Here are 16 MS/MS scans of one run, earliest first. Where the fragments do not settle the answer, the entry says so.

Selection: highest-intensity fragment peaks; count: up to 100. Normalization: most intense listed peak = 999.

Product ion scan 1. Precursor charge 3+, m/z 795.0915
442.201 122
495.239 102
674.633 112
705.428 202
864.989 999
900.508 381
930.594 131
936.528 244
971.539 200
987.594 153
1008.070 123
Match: DSPAAAAAPDGATATKPK[Carbamidomethyl]PPPIGPK [long shot, 25%]; alternatively DSPAAAAAPDGATATK[Carbamidomethyl]PKPPPIGPK [long shot, 10%]
The peaks do not settle the modification site.
Fragment assignments for the leading candidate:
m/z 442.201: b5
m/z 705.428: y7
m/z 864.989: y17 2+
m/z 900.508: y18 2+
m/z 971.539: y20 2+
m/z 987.594: y9

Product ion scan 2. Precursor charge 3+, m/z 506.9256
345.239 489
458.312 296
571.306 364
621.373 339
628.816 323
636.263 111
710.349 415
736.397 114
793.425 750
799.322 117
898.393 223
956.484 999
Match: VYDK[Carbamidomethyl]YGDYIGIR [likely, 75%]
Fragment assignments:
m/z 458.312: y4
m/z 571.306: y9 2+
m/z 621.373: y5
m/z 628.816: y10 2+
m/z 710.349: y11 2+
m/z 736.397: y6
m/z 793.425: y7
m/z 898.393: b7
m/z 956.484: y8

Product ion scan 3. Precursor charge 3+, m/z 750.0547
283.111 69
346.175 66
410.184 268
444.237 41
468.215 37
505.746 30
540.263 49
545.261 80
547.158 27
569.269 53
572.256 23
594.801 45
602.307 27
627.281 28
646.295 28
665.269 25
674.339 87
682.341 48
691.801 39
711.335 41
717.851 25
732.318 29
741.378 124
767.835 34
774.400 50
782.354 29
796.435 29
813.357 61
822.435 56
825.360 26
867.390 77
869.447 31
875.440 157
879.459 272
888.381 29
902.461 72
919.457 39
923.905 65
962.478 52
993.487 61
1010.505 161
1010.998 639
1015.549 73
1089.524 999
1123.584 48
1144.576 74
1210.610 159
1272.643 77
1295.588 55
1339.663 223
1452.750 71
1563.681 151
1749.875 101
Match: VKPSSPAELESLMGPK[Carbamidomethyl]EYTK [likely, 70%]
Fragment assignments:
m/z 505.746: y8 2+
m/z 540.263: y4
m/z 674.339: y18 3+
m/z 796.435: b8
m/z 822.435: y6
m/z 875.440: y15 2+
m/z 879.459: y7
m/z 919.457: b17 2+
m/z 962.478: y17 2+
m/z 993.487: y8-NH3
m/z 1010.505: y8
m/z 1010.998: y18 2+
m/z 1123.584: y9
m/z 1210.610: y10
m/z 1339.663: y11
m/z 1452.750: y12
m/z 1749.875: y15

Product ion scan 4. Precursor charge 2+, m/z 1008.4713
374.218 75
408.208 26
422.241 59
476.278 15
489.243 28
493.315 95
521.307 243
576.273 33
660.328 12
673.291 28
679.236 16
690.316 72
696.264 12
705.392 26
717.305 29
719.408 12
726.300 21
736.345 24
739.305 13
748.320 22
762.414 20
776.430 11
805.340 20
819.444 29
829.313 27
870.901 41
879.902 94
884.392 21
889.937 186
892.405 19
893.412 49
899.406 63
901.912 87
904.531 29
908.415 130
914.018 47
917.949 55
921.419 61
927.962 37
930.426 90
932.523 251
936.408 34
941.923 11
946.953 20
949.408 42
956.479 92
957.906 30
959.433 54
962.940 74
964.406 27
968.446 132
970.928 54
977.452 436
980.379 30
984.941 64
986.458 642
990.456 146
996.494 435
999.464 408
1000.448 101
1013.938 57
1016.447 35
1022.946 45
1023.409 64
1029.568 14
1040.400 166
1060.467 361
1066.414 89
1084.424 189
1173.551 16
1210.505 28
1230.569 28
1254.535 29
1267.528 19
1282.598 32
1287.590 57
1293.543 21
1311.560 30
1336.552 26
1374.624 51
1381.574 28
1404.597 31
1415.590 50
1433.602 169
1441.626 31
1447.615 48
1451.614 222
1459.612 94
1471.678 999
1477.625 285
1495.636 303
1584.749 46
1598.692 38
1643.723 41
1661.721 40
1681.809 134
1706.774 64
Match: VGGPPLPSGGLPGTDNSDQAR, carrying an aluminium ion in place of three protons (+23.958 Da) at an undetermined site [very likely, 90%]
Fragment assignments:
m/z 374.218: y3
m/z 489.243: y4
m/z 493.315: a6
m/z 521.307: b6
m/z 576.273: y5
m/z 673.291: y6-NH3
m/z 690.316: y6
m/z 705.392: b8
m/z 739.305: y15-H2O 2+
m/z 748.320: y15 2+
m/z 762.414: b9
m/z 819.444: b10
m/z 829.313: y7
m/z 893.412: y18-NH3 2+
m/z 901.912: y18 2+
m/z 904.531: a11
m/z 921.419: y19-H2O 2+
m/z 930.426: y19 2+
m/z 932.523: b11
m/z 999.464: parent-H2O 2+
m/z 1029.568: b12
m/z 1066.414: y10-H2O
m/z 1084.424: y10
m/z 1254.535: y12
m/z 1293.543: y13-H2O
m/z 1311.560: y13
m/z 1381.574: y14-NH3
m/z 1477.625: y15-H2O
m/z 1495.636: y15

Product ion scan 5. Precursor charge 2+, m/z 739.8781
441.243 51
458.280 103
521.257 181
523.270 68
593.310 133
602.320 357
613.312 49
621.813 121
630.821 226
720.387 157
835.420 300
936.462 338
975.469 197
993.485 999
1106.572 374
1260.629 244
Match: FAGPLGTN[Deamidated]SISTNAK [toss-up, 45%]; alternatively FAGPLGTNSISTN[Deamidated]AK [toss-up, 45%]
The peaks do not settle the modification site.
Fragment assignments for the leading candidate:
m/z 593.310: y12-H2O 2+
m/z 602.320: y12 2+
m/z 621.813: y13-H2O 2+
m/z 630.821: y13 2+
m/z 720.387: y7
m/z 835.420: y8
m/z 936.462: y9
m/z 975.469: y10-H2O
m/z 993.485: y10
m/z 1106.572: y11
m/z 1260.629: y13

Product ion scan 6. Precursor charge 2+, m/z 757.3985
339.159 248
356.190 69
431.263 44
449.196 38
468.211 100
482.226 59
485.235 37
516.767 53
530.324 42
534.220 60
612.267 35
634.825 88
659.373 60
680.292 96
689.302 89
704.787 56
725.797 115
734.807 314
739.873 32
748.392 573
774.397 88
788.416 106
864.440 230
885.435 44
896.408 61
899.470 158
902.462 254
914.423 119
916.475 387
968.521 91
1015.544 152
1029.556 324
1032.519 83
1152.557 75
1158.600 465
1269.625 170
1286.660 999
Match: QVQEIQEEVLE[Methyl]R [likely, 75%]; alternatively QVQEIQEEVLER[Methyl] [long shot, 10%]
The peaks do not settle the modification site.
Fragment assignments for the leading candidate:
m/z 356.190: b3
m/z 431.263: y3
m/z 468.211: b4-NH3
m/z 485.235: b4
m/z 530.324: y4
m/z 634.825: y10-H2O 2+
m/z 659.373: y5
m/z 748.392: parent-H2O 2+
m/z 788.416: y6
m/z 916.475: y7
m/z 1029.556: y8
m/z 1158.600: y9
m/z 1269.625: y10-NH3
m/z 1286.660: y10

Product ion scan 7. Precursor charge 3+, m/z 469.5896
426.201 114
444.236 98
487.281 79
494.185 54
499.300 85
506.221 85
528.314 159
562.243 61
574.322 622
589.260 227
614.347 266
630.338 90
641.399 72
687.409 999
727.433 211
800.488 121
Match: YDLNTIISSK[Formyl]PK [long shot, 20%]; alternatively YDLNTIISS[Formyl]KPK [long shot, 10%]
The peaks do not settle the modification site.
Fragment assignments for the leading candidate:
m/z 487.281: y4
m/z 506.221: b4
m/z 574.322: y5
m/z 589.260: b5-H2O
m/z 687.409: y6
m/z 800.488: y7

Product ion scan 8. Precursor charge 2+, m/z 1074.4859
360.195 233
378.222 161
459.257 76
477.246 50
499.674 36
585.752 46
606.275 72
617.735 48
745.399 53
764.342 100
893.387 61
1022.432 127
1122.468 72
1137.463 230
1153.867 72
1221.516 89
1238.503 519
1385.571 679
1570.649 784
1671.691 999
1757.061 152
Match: LYTVTGQFTDEESAEQS[Formyl]SK [toss-up, 40%]; alternatively LYTVTGQFTDEESAEQSS[Formyl]K [toss-up, 40%]; alternatively LYTVTGQFTDEES[Formyl]AEQSSK [long shot, 5%]
The peaks do not settle the modification site.
Fragment assignments for the leading candidate:
m/z 360.195: b3-H2O
m/z 459.257: b4-H2O
m/z 606.275: y5
m/z 764.342: y7
m/z 893.387: y8
m/z 1022.432: y9
m/z 1137.463: y10
m/z 1238.503: y11
m/z 1385.571: y12
m/z 1570.649: y14
m/z 1671.691: y15

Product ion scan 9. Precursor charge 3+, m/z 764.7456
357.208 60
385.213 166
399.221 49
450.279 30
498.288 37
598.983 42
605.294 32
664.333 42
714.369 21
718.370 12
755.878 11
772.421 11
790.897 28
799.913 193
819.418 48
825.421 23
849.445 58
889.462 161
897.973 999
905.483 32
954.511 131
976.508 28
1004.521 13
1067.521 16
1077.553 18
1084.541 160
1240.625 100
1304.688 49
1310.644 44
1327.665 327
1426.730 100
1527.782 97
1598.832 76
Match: ADVVIPVATVSGVH[Carbamidomethyl]ATINTNEK [likely, 75%]
Fragment assignments:
m/z 385.213: b4
m/z 498.288: b5
m/z 605.294: y5
m/z 664.333: y12 2+
m/z 718.370: y6
m/z 755.878: y14-NH3 2+
m/z 790.897: y15-H2O 2+
m/z 799.913: y15 2+
m/z 819.418: y7
m/z 849.445: y16 2+
m/z 889.462: y17-NH3 2+
m/z 897.973: y17 2+
m/z 954.511: y18 2+
m/z 1067.521: y9-NH3
m/z 1084.541: y9
m/z 1240.625: y11
m/z 1310.644: y12-NH3
m/z 1327.665: y12
m/z 1426.730: y13
m/z 1527.782: y14
m/z 1598.832: y15

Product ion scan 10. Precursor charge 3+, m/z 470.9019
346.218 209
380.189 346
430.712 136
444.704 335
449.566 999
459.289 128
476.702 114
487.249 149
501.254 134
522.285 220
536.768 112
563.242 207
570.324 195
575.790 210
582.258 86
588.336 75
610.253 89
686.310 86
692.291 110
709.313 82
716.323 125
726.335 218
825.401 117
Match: M[Oxidation]IDPIVNELAQK with an aluminium ion in place of three protons (+23.958 Da) (unlocalised) [toss-up, 40%]
Fragment assignments:
m/z 449.566: parent-CH4SO 3+
m/z 459.289: y4
m/z 570.324: y5-H2O
m/z 575.790: y10 2+
m/z 582.258: a5
m/z 588.336: y5
m/z 610.253: b5
m/z 709.313: b6

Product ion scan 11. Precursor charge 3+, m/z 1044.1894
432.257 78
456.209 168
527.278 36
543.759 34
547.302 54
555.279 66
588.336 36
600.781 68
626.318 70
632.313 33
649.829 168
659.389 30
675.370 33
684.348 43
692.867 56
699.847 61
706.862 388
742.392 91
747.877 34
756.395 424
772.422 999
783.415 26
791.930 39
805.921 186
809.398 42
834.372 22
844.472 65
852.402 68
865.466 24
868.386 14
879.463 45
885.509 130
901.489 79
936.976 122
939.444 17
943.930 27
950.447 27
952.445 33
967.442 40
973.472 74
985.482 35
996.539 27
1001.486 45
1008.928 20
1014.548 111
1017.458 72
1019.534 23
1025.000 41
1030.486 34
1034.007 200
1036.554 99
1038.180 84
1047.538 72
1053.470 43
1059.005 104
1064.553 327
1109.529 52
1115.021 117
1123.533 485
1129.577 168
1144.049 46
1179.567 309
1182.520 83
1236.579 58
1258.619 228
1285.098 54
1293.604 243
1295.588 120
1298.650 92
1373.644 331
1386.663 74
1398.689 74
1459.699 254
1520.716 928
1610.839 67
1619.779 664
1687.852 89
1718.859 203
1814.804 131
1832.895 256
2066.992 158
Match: IVFK[Carbamidomethyl]NNAGYPHNVVFDEDEIPSGVDVAK [likely, 70%]
Fragment assignments:
m/z 456.209: internal PSGVD
m/z 547.302: internal PHNVV
m/z 555.279: internal PSGVDV
m/z 588.336: y6
m/z 649.829: b11 2+
m/z 659.389: b5
m/z 675.370: y7
m/z 706.862: b12 2+
m/z 747.877: b13-NH3 2+
m/z 756.395: b13 2+
m/z 772.422: y8
m/z 805.921: b14 2+
m/z 844.472: b7
m/z 879.463: b15 2+
m/z 885.509: y9
m/z 901.489: b8
m/z 936.976: b16 2+
m/z 973.472: y26 3+
m/z 985.482: y18 2+
m/z 996.539: y10-H2O
m/z 1001.486: b17 2+
m/z 1014.548: y10
m/z 1025.000: y19-H2O 2+
m/z 1034.007: y19 2+
m/z 1036.554: a9
m/z 1038.180: parent-H2O 3+
m/z 1047.538: b9-NH3
m/z 1059.005: b18 2+
m/z 1064.553: b9
m/z 1115.021: b19-NH3 2+
m/z 1123.533: b19 2+
m/z 1129.577: y11
m/z 1144.049: y21 2+
m/z 1179.567: y22 2+
m/z 1236.579: y23 2+
m/z 1258.619: y12
m/z 1285.098: y24-NH3 2+
m/z 1293.604: y24 2+
m/z 1373.644: y13
m/z 1459.699: y26 2+
m/z 1520.716: y14
m/z 1610.839: b14
m/z 1619.779: y15
m/z 1718.859: y16
m/z 1832.895: y17
m/z 2066.992: y19

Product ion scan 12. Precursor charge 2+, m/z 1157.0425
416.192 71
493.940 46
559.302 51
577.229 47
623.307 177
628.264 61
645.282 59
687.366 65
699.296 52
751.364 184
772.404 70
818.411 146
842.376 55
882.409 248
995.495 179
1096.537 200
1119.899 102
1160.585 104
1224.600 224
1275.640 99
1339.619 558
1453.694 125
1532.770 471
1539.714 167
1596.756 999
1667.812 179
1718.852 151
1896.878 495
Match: SSQINDAGSIDQTLMQSM[Oxidation]ELK via the M+1 peak [near certain, 99%]
Theoretical neutral mass: 2311.0672 Da
Fragment assignments:
m/z 623.307: y5
m/z 628.264: b6-NH3
m/z 645.282: b6
m/z 687.366: y6-CH4SO
m/z 699.296: b7-NH3
m/z 751.364: y6
m/z 818.411: y7-CH4SO
m/z 842.376: b9-H2O
m/z 882.409: y7
m/z 995.495: y8
m/z 1096.537: y9
m/z 1224.600: y10
m/z 1339.619: y11
m/z 1532.770: y14-CH4SO
m/z 1539.714: y13
m/z 1596.756: y14
m/z 1667.812: y15
m/z 1896.878: y17

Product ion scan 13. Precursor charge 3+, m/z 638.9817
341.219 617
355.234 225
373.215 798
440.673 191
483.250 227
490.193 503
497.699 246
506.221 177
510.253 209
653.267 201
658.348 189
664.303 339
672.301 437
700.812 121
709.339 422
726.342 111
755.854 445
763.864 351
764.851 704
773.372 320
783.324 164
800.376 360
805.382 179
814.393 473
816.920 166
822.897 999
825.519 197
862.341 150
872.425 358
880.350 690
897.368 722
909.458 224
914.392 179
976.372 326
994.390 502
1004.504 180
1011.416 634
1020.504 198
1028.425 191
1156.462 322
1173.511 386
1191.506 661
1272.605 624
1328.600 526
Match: NGVVQLIYNNQFQPEK with an aluminium ion in place of three protons (+23.958 Da); the site is not settled [very likely, 90%]
Fragment assignments:
m/z 341.219: internal VQL
m/z 355.234: internal QLI
m/z 672.301: y5
m/z 700.812: y11-NH3 2+
m/z 709.339: y11 2+
m/z 764.851: y12-NH3 2+
m/z 773.372: y12 2+
m/z 783.324: y6-NH3
m/z 814.393: y13-NH3 2+
m/z 822.897: y13 2+
m/z 872.425: y14 2+
m/z 897.368: y7-NH3
m/z 914.392: y7
m/z 1011.416: y8-NH3
m/z 1028.425: y8
m/z 1173.511: y9-H2O
m/z 1191.506: y9

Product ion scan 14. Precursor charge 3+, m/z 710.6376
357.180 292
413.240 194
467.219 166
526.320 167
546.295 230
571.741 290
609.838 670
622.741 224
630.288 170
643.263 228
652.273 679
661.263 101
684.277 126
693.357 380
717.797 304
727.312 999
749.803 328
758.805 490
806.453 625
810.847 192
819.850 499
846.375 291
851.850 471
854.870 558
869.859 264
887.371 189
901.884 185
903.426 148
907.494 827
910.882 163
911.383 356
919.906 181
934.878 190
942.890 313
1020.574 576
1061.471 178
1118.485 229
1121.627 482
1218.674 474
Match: unknown

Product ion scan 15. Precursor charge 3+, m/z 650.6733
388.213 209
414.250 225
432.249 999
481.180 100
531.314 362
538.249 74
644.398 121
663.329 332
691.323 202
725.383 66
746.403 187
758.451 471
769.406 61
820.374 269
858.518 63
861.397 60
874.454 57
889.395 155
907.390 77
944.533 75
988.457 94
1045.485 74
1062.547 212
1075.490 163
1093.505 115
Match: DVIEPLESVSVNLVPTSK with an aluminium ion in place of three protons (+23.958 Da); the site is not settled [very likely, 90%]
Fragment assignments:
m/z 432.249: y4
m/z 481.180: b4
m/z 531.314: y5
m/z 644.398: y6
m/z 663.329: a6
m/z 691.323: b6
m/z 758.451: y7
m/z 820.374: b7
m/z 889.395: b8-H2O
m/z 907.390: b8
m/z 944.533: y9
m/z 988.457: b9-H2O
m/z 1075.490: b10-H2O
m/z 1093.505: b10

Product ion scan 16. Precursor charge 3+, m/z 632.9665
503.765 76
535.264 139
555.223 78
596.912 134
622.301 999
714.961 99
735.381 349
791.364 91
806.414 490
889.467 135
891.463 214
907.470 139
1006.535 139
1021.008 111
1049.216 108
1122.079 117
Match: GEDASIEAAVM[Oxidation]AISSC[Carbamidomethyl]LR via the M+1 peak [toss-up, 60%]
Fragment assignments:
m/z 535.264: y4
m/z 622.301: y5
m/z 735.381: y6
m/z 806.414: y7

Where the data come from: Organism: Arabidopsis thaliana. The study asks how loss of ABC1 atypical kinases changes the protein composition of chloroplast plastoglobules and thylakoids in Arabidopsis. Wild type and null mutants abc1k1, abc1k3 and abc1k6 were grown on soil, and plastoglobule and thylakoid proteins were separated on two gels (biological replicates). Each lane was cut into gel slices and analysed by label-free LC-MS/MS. Sample conditions: strain: Col-0; time: 2.5 weeks growth; medium: soil, 16 hour photoperiod. For digestion, trypsin was used. Note that the instrument was Q Exactive.